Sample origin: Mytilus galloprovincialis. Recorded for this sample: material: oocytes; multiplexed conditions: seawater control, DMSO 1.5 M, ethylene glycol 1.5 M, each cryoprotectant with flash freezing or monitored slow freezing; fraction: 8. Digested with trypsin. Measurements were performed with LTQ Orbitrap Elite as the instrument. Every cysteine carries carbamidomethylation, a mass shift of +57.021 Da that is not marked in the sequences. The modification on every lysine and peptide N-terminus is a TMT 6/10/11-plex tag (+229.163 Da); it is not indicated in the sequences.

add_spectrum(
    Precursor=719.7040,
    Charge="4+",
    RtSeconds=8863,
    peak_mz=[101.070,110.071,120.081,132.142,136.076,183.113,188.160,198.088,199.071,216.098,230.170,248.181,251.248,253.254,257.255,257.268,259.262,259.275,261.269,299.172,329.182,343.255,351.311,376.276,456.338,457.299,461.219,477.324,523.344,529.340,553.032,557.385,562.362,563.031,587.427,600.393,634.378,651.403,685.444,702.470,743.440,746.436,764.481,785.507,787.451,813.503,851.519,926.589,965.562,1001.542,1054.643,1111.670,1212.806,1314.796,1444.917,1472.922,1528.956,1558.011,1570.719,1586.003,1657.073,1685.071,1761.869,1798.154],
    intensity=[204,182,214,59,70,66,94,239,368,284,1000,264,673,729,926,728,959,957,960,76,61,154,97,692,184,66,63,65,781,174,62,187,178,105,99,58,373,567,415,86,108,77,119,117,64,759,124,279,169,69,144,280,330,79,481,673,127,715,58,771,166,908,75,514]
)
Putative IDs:
* KGPNKPYIVLLNSLQFK (prob. 0.99)
Modifications: only the fixed ones
Mass error: -0.1 ppm
Bond coverage: 12 of 16
Annotated peaks: 230.17 = cleaved tag | 1685.07 = b9 | 523.34 = y2 | 1586.00 = b8 | 1558.01 = a8 | 376.28 = y1 | 1472.92 = b7 | 651.40 = y3 | 1798.15 = b10 | 1444.92 = a7 | 634.38 = y3-NH3 | 1212.81 = b5 | 120.08 = imm F | 101.07 = imm Q | 562.36 = b9+++ | 529.34 = b8+++ | 965.56 = y6 | 1657.07 = a9 | 851.52 = y5 | 764.48 = y4 | 587.43 = b1 | 136.08 = imm Y | 329.18 = SLQ internal